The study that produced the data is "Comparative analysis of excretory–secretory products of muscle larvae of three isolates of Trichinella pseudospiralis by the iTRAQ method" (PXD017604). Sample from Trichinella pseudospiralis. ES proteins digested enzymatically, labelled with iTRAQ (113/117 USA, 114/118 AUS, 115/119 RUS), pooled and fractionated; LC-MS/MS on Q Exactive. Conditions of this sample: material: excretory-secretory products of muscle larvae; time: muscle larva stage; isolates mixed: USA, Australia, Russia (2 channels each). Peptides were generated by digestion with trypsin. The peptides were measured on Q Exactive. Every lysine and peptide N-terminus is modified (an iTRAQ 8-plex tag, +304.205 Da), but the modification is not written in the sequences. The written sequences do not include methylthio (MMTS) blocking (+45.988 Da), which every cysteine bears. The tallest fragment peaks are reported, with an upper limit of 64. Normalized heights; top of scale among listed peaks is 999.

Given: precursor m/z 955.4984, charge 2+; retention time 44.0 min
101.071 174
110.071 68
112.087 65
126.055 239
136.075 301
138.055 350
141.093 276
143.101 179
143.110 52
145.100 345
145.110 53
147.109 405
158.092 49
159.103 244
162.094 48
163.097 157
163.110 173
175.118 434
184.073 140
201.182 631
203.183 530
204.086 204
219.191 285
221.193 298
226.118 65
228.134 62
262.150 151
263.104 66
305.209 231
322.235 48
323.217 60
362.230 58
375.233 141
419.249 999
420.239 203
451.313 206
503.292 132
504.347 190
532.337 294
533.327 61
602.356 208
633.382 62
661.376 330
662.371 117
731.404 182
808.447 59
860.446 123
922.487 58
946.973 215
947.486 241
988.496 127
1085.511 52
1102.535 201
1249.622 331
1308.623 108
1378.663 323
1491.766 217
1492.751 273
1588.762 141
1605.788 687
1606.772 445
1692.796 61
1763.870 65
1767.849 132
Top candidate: NLEFNQEEVQLSR
How sure: 99%
Precursor error: -1.3 ppm
Bond coverage: 12 of 12
Protein match: 28 kDa heat-and acid-stable phosphoprotein (PDAP1, A0A0V1JAQ9)
Protein positions: 115-127
Taxon: Trichinella pseudospiralis
Residues whose order the peaks leave open: none
Peaks accounted for: 101.071 immonium Q, 112.087 immonium R-NH3, 158.092 y1-NH3, 175.118 y1, 262.150 y2, 305.209 intact tag, 375.233 y3, 419.249 b1, 503.292 y4, 504.347 a2, 532.337 b2, 602.356 y5, 633.382 a3, 661.376 b3, 731.404 y6, 808.447 b4, 860.446 y7, 922.487 b5, 946.973 p-NH3^2, 988.496 y8, 1085.511 y9-NH3, 1102.535 y9, 1249.622 y10, 1308.623 b8, 1378.663 y11, 1491.766 y12